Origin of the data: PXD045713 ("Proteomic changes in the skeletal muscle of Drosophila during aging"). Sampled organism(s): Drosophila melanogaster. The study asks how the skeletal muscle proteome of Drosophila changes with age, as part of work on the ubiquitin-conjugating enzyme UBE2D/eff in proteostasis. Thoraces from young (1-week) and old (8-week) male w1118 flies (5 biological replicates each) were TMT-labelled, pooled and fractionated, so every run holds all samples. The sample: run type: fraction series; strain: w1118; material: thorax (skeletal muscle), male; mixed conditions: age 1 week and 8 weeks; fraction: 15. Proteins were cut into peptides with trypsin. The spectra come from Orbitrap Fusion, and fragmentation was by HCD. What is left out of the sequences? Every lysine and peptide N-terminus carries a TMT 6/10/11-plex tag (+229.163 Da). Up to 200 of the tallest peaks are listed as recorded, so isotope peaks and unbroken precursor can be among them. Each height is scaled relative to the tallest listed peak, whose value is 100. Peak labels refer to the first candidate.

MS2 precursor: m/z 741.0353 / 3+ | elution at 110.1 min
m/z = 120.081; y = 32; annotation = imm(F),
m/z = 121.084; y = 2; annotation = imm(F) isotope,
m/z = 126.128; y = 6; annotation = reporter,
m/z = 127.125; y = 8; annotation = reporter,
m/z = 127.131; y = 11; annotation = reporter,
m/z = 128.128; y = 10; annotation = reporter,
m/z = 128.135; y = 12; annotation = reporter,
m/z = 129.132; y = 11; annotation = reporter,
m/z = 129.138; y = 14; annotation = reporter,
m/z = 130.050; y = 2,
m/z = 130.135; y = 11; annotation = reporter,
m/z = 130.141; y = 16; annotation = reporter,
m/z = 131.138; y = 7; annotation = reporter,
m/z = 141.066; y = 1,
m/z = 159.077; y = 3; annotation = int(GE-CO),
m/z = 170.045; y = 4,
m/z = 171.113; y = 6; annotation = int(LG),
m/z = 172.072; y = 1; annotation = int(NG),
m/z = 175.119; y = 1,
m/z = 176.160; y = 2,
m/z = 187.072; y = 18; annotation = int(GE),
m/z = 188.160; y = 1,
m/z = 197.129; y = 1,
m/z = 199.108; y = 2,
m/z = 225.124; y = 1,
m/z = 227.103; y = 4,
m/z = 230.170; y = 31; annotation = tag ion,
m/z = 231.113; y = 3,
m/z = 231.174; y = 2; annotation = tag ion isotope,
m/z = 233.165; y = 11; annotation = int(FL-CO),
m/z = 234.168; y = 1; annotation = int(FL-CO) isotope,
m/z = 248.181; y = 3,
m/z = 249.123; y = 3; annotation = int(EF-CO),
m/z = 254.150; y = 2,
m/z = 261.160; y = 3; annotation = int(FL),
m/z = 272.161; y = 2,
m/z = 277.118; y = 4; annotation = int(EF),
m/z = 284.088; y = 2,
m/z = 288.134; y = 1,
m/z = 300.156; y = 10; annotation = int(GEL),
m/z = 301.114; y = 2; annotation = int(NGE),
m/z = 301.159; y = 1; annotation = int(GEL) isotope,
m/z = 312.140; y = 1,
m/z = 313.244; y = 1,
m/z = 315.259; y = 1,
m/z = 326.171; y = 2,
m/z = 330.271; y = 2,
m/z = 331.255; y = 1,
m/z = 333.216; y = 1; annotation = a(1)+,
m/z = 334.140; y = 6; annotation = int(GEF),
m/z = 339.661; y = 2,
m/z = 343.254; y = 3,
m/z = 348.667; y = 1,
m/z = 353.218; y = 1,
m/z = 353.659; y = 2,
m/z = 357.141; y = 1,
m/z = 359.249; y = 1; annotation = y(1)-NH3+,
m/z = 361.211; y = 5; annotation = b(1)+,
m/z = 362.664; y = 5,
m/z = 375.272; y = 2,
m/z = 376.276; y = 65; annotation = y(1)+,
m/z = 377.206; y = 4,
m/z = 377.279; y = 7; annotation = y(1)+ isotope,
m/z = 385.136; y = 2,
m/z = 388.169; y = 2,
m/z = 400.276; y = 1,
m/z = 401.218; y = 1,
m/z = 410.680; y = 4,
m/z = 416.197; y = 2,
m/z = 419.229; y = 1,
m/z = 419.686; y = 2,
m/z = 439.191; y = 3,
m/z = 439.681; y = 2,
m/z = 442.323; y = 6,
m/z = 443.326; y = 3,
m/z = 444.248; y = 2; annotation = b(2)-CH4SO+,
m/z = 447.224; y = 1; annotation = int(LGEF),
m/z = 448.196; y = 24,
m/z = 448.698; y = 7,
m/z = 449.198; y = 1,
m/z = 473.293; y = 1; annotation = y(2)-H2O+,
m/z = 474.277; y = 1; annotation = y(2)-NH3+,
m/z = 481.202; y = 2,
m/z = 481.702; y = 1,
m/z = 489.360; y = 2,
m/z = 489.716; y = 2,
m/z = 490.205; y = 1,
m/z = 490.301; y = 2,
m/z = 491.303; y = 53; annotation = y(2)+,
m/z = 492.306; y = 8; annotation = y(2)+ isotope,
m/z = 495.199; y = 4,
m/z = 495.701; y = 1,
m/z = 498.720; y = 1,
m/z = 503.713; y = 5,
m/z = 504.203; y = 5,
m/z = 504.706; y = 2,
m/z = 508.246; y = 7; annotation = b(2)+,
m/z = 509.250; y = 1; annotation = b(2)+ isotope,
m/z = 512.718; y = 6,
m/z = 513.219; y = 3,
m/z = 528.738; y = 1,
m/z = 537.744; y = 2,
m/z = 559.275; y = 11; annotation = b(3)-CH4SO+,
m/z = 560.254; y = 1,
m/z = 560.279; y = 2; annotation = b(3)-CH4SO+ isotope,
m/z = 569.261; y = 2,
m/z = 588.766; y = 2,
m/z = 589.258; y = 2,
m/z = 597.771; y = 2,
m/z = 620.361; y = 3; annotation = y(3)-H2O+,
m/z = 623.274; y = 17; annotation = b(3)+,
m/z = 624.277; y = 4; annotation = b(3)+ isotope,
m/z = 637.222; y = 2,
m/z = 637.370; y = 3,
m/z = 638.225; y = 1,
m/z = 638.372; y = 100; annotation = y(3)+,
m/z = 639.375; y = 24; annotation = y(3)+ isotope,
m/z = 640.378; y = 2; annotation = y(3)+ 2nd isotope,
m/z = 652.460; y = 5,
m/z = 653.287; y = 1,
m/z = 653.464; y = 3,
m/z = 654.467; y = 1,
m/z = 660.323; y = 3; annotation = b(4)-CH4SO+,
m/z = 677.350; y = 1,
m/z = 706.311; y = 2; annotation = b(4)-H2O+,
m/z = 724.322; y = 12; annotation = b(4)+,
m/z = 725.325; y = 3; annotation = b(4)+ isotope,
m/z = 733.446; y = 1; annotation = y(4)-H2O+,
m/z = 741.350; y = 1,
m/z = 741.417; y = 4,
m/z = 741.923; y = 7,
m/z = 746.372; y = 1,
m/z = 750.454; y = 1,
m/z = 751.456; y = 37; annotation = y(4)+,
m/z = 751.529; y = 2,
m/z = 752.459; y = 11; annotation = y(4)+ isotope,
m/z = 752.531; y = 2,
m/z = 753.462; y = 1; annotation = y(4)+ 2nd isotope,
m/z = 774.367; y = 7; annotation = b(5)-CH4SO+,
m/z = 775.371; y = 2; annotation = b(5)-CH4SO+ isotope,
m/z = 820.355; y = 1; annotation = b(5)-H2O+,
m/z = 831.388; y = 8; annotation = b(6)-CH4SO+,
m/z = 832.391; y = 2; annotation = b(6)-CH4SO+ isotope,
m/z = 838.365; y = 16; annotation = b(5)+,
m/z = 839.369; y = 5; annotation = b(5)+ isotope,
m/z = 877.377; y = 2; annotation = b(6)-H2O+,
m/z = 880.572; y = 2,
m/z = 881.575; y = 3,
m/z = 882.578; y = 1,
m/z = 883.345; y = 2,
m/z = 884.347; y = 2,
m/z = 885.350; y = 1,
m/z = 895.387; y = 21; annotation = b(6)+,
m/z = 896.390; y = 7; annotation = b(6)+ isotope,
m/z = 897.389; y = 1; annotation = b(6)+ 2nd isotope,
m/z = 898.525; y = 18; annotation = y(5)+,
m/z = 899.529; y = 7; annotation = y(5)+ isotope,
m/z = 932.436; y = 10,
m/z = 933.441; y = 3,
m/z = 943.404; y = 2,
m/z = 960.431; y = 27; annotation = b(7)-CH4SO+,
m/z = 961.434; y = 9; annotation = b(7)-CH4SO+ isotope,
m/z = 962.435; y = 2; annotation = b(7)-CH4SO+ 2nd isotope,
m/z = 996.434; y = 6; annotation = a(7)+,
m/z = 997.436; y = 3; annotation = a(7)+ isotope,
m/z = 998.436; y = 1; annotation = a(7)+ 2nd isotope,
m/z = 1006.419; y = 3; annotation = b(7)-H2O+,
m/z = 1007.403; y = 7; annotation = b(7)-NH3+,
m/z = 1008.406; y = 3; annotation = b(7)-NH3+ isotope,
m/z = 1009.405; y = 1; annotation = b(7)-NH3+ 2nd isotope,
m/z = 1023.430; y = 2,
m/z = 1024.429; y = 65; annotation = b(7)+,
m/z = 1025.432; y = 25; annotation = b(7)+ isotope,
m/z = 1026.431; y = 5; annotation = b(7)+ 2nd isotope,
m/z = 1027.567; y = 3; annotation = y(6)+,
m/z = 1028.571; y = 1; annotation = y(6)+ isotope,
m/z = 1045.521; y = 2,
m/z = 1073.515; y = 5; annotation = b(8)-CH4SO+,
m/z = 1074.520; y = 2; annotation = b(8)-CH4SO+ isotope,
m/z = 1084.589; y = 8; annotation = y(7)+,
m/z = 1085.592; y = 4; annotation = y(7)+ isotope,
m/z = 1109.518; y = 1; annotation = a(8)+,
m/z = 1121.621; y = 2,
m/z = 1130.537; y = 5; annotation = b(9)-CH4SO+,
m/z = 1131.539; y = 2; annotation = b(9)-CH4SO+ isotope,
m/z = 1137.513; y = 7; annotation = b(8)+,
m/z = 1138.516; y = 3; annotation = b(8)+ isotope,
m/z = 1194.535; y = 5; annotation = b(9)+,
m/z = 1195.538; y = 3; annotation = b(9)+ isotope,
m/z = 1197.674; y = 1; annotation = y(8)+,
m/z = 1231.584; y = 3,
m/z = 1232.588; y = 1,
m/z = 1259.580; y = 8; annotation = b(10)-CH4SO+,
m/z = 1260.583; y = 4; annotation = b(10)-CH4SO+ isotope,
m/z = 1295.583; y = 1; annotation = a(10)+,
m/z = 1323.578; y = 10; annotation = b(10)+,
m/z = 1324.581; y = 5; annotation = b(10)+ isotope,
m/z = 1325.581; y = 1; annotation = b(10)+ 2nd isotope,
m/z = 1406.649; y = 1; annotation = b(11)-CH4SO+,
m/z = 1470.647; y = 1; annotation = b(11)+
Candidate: MM[+15.9949]DTNGELGEFLFDK (moderate) or M[+15.9949]MDTNGELGEFLFDK (very low)
These differ only in where the modification sits.
Measured neutral mass: 2220.084 Da